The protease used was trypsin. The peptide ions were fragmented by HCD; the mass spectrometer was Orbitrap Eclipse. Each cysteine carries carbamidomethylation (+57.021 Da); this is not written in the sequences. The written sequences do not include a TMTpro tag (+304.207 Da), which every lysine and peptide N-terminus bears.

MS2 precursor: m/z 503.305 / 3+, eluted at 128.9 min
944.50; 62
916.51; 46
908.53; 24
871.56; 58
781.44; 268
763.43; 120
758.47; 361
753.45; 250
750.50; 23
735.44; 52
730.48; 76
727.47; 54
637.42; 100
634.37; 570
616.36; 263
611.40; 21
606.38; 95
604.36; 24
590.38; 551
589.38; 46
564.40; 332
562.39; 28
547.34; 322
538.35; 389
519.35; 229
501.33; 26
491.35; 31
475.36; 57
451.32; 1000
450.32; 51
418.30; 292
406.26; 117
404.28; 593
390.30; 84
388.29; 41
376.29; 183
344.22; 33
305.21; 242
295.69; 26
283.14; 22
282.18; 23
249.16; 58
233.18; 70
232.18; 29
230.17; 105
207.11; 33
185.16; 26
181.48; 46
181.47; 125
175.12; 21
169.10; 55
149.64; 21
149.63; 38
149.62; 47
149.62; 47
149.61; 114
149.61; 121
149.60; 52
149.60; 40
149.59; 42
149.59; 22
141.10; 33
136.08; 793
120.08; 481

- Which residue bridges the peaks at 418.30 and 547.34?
  Observed 129.04, residue mass 129.04, matched to glutamate (E).

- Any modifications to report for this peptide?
  No, nothing to report.

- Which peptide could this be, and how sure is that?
  LESFYIK (98%)

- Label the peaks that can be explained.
  120.08: immonium F
136.08: immonium Y
305.21: intact tag
390.30: a1+
418.30: b1+
451.32: y1+
519.35: a2+
547.34: b2+
564.40: y2+
606.38: a3+
616.36: b3-H2O+
634.37: b3+
727.47: y3+
753.45: a4+
763.43: b4-H2O+
781.44: b4+
916.51: a5+
944.50: b5+
Likely interfering peptide: TIAPALVSK [z=3] - y2+ 538.35, b3+ 590.38, y3+ 637.42, y4+ 750.50, b5+ 758.47, b6+ 871.56